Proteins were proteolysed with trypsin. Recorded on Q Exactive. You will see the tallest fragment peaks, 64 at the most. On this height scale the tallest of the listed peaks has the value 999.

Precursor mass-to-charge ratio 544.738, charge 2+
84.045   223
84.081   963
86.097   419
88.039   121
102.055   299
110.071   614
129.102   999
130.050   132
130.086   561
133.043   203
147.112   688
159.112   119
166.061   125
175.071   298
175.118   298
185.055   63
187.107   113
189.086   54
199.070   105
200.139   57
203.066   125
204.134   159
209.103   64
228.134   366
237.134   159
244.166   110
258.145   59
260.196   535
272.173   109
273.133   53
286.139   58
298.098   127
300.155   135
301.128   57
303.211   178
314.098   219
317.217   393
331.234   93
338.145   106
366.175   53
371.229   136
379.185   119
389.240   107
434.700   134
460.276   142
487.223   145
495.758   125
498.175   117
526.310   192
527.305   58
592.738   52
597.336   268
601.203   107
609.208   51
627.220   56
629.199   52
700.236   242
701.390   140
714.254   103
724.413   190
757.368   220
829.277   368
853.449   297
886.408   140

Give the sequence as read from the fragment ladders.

For precursor m/z 544.738 and charge 2+: neutral mass 1087.461 Da.

y series, C-terminal end first, starting from the mass of water plus a proton (19.018):
y1 147.112: +128.094 = K
y2 260.196: +113.084 = L/I
y3 389.240: +129.044 = E
y4 460.276: +71.036 = A
y5 597.336: +137.060 = H
y6 757.368: +160.032 = C(+57.02)
y7 886.408: +129.040 = E
From the final y ion to the full peptide (MH+): 202.06 = possibly A + M, or D + S

The b ions, taken from the N-terminus, build up from a proton (1.007):
b2 203.066: +202.059 = possibly A + M, or D + S
b 629.199: +426.133 = unidentified residues
b 700.236: +71.037 = A
b 829.277: +129.041 = E
From the final b ion to the whole peptide (MH+ minus water): 241.18 = possibly K + L/I

These singly charged ions give only part of the sequence: <gap 202.059>EC(+57.02)HAELK. L stands for leucine or isoleucine, which have the same mass.

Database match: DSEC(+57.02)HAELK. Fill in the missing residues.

The gap of 202.059 is DS, calculated 202.059.
Calculated mass 1087.460 Da; observed 1087.461 Da.

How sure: very high, 99%
Ion assignments:
- Imm-E-H2O, 84.045
- Imm-K-NH3, 84.081
- Imm-L/I, 86.097
- a1, 88.039
- Imm-E, 102.055
- Imm-H, 110.071
- y1-H2O, 129.102
- y1-NH3, 130.086
- Imm-C(cam), 133.043
- y1, 147.112
- a2, 175.071
- b2-H2O, 185.055
- b2, 203.066
- int HA, 209.103
- y2, 260.196
- int C(+57.02)H, 298.098
- b3-H2O, 314.098
- int HAE, 338.145
- y3-H2O, 371.229
- y6^2+, 379.185
- y3, 389.240
- y7-H2O^2+, 434.700
- y4, 460.276
- y8^2+, 487.223
- int EC(+57.02)HA, 498.175
- y5, 597.336
- a5, 601.203
- b5, 629.199
- b6, 700.236
- y6, 757.368
- b7, 829.277
- y7, 886.408